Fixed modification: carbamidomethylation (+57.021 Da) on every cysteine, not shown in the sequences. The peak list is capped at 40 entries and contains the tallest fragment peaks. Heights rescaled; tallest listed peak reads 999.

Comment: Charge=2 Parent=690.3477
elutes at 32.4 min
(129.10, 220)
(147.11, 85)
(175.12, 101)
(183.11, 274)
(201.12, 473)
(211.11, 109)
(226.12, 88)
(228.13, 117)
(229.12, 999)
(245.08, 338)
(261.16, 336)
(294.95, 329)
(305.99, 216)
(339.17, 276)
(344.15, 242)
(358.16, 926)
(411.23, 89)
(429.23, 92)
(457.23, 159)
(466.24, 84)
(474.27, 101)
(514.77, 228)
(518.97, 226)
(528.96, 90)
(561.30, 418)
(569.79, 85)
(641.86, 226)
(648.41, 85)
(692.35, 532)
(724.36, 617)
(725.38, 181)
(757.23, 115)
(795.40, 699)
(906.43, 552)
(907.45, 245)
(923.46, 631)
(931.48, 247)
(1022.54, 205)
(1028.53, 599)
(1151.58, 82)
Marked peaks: y1 (147.11), y2 (261.16), y4 (474.27), y5 (561.30), y6 (724.36), y7 (795.40), y8 (923.46), y9 (1022.54), b2 (229.12), b3 (358.16), b4 (457.23), b8 (906.43), y1-H2O (129.10), b2-H2O (211.11), a2 (201.12), a4 (429.23), int. VQ (228.13), int. DE (245.08), int. DEV (344.15)
Leading candidate: LDEVQAYSNVNK (99%)
Mods: none; Chemical formula: C59H94N16O22; Calculated mass: 1378.6729 Da; Explained intensity: 62%; From protein: Rho GTPase-activating protein 22 (ARHGAP22, Q7Z5H3); Taxon: Homo sapiens; Precursor neutral mass: 1378.681 Da

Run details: Species: Homo sapiens. The spectra were recorded with HCD fragmentation.